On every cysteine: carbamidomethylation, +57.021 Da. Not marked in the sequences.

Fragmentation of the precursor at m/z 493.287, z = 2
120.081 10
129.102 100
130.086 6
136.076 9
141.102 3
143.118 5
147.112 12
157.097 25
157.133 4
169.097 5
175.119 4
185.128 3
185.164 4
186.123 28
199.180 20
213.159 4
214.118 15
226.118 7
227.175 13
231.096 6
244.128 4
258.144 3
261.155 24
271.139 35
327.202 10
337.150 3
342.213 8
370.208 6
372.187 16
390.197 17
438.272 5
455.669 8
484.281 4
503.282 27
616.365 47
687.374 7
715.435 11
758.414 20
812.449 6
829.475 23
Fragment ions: 147.112 (y1 +K) | 261.155 (y2 +N) | 390.197 (y3 +E) | 503.282 (y4 +I) | 616.365 (y5 +L) | 715.435 (y6 +V) | 829.475 (y7 +N) | 157.097 (b2 +GV) | 271.139 (b3 +N) | 370.208 (b4 +V) | 130.086 (y1-NH3) | 244.128 (y2-NH3) | 372.187 (y3-H2O) | 812.449 (y7-NH3) | 129.102 (a2) | 342.213 (a4) | 484.281 (p-H2O++) | 185.164 (int. VL-CO) | 186.123 (int. VN-CO) | 199.180 (int. LI-CO) | 213.159 (int. VL) | 214.118 (int. VN) | 227.175 (int. LI) | 327.202 (int. NVL)
Plausible peptides:
* GVNVLIENK (99%)
Modifications: none; Share of listed intensity explained: 82%; Bonds covered: 7 of 8; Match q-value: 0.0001; Residues the ladder does not order: G1-V2

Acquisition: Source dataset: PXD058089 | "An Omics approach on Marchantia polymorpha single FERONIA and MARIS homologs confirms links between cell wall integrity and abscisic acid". Sampled organism(s): Marchantia polymorpha. Recorded for this sample: run type: fraction series; material: thallus with rhizoids; pooled conditions: Tak-1, Tak-2, Mpfer-1, Mpmri-1; extract: strong cation exchange fractionation; fraction: SCX fraction 5. Digestion protease: trypsin. Spectra were acquired by HCD fragmentation; the instrument was Q Exactive Plus.